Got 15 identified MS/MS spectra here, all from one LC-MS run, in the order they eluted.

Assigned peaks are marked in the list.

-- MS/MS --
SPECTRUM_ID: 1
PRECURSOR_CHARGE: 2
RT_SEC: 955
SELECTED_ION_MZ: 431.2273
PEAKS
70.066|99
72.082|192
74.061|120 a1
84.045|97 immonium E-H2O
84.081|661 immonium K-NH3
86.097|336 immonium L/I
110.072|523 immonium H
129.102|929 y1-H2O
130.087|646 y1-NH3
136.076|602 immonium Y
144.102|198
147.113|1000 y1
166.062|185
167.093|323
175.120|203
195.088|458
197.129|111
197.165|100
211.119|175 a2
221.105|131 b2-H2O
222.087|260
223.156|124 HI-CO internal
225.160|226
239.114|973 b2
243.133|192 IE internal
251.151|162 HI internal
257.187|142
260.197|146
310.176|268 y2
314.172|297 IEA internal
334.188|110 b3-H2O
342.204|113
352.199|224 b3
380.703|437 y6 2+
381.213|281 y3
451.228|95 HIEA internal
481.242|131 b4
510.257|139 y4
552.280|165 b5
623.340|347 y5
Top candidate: THIEAYK
Estimated confidence: confident, 99%
Precursor error: +1.0 ppm
Cleavages seen: 6 of 6

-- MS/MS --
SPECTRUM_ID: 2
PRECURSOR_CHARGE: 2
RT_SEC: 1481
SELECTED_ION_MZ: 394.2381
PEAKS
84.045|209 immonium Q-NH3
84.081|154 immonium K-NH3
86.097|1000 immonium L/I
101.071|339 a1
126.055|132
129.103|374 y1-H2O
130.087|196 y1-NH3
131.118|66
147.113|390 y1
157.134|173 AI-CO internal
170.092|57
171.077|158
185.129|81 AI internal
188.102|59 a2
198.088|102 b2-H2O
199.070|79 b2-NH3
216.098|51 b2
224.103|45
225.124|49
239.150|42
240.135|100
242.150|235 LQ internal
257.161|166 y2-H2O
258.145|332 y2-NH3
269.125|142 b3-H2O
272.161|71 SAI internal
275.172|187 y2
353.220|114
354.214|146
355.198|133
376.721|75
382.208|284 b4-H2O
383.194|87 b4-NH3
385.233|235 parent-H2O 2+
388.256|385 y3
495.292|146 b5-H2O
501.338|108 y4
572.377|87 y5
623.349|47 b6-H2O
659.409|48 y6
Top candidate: QSAILQK
Estimated confidence: confident, 99%
Precursor error: +2.1 ppm
Cleavages seen: 6 of 6

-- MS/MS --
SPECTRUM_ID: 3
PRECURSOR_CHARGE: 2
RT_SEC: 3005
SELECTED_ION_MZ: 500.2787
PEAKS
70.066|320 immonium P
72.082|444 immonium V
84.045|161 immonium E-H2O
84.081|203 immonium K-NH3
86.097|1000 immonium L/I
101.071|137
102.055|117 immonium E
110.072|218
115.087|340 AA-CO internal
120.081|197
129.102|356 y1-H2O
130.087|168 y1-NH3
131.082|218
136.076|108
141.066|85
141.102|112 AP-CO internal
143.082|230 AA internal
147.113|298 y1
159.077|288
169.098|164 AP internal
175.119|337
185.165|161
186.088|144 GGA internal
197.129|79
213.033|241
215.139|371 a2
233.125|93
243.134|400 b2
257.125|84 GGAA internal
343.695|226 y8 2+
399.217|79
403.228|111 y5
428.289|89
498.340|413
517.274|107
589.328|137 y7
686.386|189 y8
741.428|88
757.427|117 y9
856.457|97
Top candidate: LEAPSVGGAAK
Estimated confidence: confident, 99%
Precursor error: +3.2 ppm
Cleavages seen: 5 of 10

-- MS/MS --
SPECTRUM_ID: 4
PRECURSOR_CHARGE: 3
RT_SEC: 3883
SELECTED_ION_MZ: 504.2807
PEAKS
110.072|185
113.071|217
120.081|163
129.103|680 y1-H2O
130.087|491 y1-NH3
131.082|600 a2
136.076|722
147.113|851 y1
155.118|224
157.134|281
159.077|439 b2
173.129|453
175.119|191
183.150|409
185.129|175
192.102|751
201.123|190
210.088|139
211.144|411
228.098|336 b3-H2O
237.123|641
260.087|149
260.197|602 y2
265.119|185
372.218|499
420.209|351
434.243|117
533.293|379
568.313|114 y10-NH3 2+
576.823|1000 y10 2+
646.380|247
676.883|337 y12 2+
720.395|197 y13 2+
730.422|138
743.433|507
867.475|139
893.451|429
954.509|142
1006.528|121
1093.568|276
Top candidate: ASSIPREPVNAELK
Estimated confidence: fairly confident, 90%
Precursor error: +3.4 ppm
Cleavages seen: 5 of 13

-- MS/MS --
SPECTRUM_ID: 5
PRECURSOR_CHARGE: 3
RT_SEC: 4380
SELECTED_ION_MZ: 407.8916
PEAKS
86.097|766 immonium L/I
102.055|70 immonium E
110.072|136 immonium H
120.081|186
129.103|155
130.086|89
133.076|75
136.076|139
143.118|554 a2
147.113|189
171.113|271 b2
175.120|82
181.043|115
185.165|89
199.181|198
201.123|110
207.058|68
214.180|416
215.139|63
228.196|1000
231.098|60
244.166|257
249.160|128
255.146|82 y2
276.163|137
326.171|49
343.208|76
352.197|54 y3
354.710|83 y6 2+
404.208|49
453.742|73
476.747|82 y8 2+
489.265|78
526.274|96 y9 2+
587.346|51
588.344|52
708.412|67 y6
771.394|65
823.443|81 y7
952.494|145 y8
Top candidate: VAVEDSRLPHV
Estimated confidence: confident, 99%
Precursor error: +1.3 ppm
Cleavages seen: 6 of 10

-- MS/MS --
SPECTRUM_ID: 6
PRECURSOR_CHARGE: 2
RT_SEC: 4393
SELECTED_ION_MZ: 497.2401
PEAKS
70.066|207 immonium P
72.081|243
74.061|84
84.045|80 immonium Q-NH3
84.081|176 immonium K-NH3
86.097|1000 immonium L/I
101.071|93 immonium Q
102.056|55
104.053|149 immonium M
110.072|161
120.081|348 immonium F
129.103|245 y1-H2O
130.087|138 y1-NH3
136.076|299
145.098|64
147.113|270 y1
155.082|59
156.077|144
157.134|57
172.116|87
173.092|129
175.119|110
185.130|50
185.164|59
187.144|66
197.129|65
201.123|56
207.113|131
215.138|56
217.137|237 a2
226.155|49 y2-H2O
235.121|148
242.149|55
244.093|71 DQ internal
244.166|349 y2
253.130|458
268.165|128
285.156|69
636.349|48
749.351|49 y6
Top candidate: MLDQFDPK
Estimated confidence: fairly confident, 90%
Precursor error: +1.9 ppm
Cleavages seen: 3 of 7

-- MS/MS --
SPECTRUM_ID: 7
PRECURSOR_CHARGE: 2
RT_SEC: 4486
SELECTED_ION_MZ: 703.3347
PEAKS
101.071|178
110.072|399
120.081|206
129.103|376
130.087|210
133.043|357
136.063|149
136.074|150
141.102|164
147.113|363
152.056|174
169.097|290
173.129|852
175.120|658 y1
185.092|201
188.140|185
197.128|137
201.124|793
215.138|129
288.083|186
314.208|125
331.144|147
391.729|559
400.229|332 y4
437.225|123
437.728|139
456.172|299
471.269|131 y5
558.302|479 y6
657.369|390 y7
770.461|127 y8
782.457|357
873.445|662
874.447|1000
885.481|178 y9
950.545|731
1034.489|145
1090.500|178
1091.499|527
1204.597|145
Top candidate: GMGGAM[Oxidation]DLVSAPGAR
Estimated confidence: fairly confident, 90%
Lower-ranked matches: GM[Oxidation]GGAMDLVSAPGAR, doubtful, 5%
Precursor error: +4.2 ppm
Cleavages seen: 7 of 14

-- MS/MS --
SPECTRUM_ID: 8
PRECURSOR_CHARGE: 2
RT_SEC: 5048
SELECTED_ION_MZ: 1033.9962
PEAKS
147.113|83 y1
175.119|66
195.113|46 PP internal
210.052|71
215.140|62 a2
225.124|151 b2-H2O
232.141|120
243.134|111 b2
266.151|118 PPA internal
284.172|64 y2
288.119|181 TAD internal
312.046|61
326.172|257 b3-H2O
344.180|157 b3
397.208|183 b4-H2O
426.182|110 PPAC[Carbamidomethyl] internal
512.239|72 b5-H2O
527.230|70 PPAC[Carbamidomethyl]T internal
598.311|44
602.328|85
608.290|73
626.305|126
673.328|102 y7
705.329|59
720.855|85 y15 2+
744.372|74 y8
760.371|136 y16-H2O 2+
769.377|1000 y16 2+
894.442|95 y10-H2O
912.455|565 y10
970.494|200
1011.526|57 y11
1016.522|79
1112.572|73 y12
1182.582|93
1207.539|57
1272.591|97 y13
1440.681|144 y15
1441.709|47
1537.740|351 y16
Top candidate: [Acetyl]-SLTADPPAC[Carbamidomethyl]TVPAAGGSSTHK
Estimated confidence: confident, 99%
Precursor error: +1.9 ppm
Cleavages seen: 12 of 20

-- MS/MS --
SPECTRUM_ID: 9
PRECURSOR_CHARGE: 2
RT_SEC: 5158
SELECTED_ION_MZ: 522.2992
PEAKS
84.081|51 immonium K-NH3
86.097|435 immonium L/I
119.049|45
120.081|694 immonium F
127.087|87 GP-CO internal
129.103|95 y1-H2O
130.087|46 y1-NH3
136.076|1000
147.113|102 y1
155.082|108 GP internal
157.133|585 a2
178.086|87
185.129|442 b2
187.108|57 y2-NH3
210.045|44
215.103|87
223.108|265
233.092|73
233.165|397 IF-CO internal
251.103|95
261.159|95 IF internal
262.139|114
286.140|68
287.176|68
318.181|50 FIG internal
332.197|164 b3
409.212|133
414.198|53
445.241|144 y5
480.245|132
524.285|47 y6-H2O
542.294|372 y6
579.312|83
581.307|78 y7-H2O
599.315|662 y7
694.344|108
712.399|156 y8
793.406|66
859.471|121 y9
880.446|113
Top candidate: AIFIGPPGSGK
Estimated confidence: confident, 99%
Precursor error: +2.6 ppm
Cleavages seen: 6 of 10
Further peaks fit a co-eluting peptide: YSVDVAFDK, charge 2, m/z 522.26; its peaks: 251.103 (b2), 262.139 (y2), 480.245 (y4), 579.312 (y5), 694.344 (y6), 793.406 (y7), 880.446 (y8)

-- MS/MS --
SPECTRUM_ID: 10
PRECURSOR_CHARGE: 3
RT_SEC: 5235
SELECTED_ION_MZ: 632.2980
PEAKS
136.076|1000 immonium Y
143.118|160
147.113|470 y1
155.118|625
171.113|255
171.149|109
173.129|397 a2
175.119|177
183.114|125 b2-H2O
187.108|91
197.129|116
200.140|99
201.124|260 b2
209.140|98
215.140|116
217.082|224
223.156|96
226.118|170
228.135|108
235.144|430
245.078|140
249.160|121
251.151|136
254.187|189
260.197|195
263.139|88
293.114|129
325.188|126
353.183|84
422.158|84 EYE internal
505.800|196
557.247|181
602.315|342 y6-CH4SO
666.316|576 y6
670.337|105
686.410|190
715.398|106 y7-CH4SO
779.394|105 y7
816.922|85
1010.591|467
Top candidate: VTDEYEELHIPTM[Oxidation]SSK
Estimated confidence: fairly confident, 90%
Precursor error: +2.9 ppm
Cleavages seen: 4 of 15

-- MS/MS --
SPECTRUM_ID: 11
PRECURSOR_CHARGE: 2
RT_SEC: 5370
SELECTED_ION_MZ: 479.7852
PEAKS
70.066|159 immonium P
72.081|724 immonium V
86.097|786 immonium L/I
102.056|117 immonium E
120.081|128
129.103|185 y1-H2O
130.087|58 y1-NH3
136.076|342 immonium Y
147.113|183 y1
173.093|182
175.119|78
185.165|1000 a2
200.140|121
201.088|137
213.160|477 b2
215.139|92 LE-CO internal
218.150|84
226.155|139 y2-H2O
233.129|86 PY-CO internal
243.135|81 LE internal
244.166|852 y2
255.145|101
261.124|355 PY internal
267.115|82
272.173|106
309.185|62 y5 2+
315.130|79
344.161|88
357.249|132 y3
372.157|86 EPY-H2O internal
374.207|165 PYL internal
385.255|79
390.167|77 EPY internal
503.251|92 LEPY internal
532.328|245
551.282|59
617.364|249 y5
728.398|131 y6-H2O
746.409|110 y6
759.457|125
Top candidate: VLEPYLPK
Estimated confidence: confident, 99%
Precursor error: +2.4 ppm
Cleavages seen: 5 of 7

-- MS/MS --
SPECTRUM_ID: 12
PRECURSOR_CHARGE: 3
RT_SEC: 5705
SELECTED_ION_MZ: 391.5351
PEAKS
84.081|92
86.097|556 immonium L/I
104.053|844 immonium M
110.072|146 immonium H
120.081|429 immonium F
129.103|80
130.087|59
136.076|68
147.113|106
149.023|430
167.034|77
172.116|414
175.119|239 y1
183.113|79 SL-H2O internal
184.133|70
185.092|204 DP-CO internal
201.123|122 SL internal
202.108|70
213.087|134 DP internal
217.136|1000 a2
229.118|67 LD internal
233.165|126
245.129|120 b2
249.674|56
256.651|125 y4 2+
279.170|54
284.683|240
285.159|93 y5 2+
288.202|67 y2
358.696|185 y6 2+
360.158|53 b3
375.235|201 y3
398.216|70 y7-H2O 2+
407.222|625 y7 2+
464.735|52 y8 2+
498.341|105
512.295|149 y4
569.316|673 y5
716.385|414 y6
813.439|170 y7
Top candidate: MLDPFGHSLR
Estimated confidence: confident, 99%
Precursor error: +2.3 ppm
Cleavages seen: 8 of 9

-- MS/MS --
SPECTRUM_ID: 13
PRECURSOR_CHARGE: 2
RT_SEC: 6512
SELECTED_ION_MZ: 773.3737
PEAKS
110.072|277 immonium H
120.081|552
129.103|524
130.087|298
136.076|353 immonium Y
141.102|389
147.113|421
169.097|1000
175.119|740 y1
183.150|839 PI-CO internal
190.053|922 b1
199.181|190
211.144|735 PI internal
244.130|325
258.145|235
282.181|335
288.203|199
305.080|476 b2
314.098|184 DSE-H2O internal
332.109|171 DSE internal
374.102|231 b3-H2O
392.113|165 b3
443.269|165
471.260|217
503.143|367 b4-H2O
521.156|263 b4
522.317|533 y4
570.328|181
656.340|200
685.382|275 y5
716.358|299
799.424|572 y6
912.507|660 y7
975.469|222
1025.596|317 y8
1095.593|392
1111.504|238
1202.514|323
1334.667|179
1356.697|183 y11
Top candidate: [Acetyl]-M[Oxidation]DSEILNYPIHR
Estimated confidence: confident, 99%
Precursor error: +2.3 ppm
Cleavages seen: 9 of 11

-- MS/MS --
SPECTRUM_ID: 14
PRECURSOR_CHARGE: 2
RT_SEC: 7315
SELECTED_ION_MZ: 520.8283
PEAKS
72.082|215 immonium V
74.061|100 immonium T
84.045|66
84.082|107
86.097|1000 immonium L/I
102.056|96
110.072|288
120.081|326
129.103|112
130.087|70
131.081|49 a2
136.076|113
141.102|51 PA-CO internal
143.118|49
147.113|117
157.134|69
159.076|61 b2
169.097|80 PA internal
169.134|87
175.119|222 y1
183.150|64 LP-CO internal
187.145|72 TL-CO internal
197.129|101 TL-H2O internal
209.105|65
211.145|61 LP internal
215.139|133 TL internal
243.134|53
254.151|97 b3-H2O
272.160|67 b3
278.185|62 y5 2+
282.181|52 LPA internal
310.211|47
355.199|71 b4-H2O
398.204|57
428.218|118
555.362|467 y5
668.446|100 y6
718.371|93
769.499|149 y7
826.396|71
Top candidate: GTLTLPAIVR
Estimated confidence: confident, 99%
Precursor error: +2.9 ppm
Cleavages seen: 5 of 9

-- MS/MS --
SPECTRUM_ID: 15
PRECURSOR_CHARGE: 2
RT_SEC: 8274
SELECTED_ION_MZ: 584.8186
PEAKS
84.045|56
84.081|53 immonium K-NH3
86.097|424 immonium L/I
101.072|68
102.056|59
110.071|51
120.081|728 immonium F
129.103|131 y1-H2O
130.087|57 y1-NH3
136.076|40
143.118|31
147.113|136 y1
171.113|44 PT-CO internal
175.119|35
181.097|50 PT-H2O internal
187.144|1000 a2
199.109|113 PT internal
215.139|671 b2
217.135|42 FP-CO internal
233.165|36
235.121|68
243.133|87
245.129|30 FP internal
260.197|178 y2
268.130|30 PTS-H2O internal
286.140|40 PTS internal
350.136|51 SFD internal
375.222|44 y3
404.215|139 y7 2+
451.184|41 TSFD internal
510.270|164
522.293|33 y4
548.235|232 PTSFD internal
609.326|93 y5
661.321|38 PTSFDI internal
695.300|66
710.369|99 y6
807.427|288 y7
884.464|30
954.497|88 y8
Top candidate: TLFPTSFDIK
Estimated confidence: confident, 99%
Precursor error: +4.3 ppm
Cleavages seen: 8 of 9

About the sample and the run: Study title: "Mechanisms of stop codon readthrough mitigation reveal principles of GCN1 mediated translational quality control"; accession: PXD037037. Organisms in this study: Caenorhabditis elegans and Homo sapiens. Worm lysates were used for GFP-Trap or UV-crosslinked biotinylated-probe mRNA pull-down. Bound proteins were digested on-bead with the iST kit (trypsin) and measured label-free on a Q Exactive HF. Digestion: trypsin. Acquired on Q Exactive HF with HCD.